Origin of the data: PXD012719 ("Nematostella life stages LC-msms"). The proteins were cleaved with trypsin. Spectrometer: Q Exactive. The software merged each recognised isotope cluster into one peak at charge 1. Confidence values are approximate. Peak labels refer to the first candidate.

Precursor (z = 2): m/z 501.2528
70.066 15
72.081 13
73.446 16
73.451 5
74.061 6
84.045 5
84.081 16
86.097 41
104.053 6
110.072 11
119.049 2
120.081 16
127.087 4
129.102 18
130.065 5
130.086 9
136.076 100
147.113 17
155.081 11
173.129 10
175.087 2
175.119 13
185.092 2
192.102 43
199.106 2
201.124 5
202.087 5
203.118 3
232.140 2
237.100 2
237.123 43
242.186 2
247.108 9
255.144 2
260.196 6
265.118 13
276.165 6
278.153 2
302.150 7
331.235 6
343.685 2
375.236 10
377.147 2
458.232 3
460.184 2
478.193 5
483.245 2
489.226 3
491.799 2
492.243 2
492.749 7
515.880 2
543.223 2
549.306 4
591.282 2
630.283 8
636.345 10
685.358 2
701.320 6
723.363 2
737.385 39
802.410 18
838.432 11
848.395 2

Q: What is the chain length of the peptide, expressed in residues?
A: Residues: 9.

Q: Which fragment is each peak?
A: {"y1+ +K": 147.11, "y2+ +I": 260.20, "y3+ +A": 331.24, "y5+ +SM": 549.31, "y7+ +TS": 737.39, "y8+ +T": 838.43, "b2+ +YT": 265.12, "y1-H2O+": 129.10, "y1-NH3+": 130.09, "y2-H2O+": 242.19, "b2-H2O+": 247.11, "a2+": 237.12, "p-H2O++": 492.24, "int SSMA": 377.15, "immonium T": 74.06, "immonium K-NH3": 84.08, "immonium L/I": 86.10, "immonium M": 104.05, "immonium Y": 136.08}

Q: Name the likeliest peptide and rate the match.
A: YTTSSMAIK
Estimated confidence: 99%

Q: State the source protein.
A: Asparagine synthetase [glutamine-hydrolyzing] (NEMVEDRAFT_v1g163815, A7RXD3), residues 16 to 24.